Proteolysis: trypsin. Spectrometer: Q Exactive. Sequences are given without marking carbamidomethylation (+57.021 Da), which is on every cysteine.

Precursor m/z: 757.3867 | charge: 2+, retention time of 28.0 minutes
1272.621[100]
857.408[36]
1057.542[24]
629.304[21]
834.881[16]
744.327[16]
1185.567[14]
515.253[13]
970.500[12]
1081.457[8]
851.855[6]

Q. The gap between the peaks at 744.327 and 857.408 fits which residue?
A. The residue matching the gap of 113.081 is leucine or isoleucine (L/I), residue mass 113.084.

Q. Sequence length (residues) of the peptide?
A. Peptide length = 13 residues.

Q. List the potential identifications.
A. IQSQSIIDNPDQR
Certainty: 0.99

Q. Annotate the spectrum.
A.
  515.253 y4
  629.304 y5
  744.327 y6
  857.408 y7
  970.500 y8
  1057.542 y9
  1185.567 y10
  1272.621 y11

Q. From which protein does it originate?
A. ABC transporter D family member 2, chloroplastic (ABCC2, Q6NLC1), residues 177 to 189 (shared; other genes: 2).

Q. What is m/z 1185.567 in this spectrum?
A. The ion y10 accounts for m/z 1185.567: the last 10 residues (QSIIDNPDQR), charge 1+.

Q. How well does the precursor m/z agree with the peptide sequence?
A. The expected m/z is 757.3839, making the error +3.7 ppm.